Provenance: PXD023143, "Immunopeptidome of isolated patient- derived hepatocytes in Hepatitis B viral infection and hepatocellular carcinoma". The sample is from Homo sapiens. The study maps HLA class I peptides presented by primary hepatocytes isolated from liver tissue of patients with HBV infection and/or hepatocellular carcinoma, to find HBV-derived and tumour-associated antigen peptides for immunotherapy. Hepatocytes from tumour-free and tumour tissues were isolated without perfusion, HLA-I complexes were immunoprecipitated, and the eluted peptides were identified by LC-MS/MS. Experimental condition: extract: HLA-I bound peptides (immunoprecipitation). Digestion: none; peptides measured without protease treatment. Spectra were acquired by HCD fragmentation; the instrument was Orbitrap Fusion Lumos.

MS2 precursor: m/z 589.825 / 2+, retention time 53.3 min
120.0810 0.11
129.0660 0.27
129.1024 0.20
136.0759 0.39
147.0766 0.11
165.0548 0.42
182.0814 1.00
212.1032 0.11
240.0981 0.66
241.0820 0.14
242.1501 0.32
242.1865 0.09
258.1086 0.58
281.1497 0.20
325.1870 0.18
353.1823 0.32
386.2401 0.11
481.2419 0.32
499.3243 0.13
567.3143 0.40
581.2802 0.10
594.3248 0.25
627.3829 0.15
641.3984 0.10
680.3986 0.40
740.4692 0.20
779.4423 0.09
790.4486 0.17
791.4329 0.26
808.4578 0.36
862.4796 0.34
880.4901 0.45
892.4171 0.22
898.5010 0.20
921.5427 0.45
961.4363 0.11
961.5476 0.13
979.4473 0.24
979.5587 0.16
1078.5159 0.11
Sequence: EQIQLKGTVY
Confidence: confident
Other contenders: none in contention
Molecular formula: C53H87N13O17; Calculated mass: 1177.6343 Da; Matched intensity: 69%; Bond coverage: 6 of 9; Protein: Complement C5 (C5, P01031); Position in protein: 837-846
Identified fragments: 182.0814: y1, 240.0981: b2-H2O, 258.1086: b2, 880.4901: b8-H2O, 921.5427: y8, 567.3143: y5, 680.3986: y6, 136.0759: imm. Y, 808.4578: y7, 242.1501: QI internal, 353.1823: b3-H2O, 481.2419: b4-H2O, 791.4329: y7-NH3, 594.3248: b5-H2O, 281.1497: y2, 898.5010: b8, 790.4486: y7-H2O, 979.5587: b9-H2O, 241.0820: b2-NH3, 386.2401: KGTV internal, 242.1865: LK internal, 779.4423: b7-H2O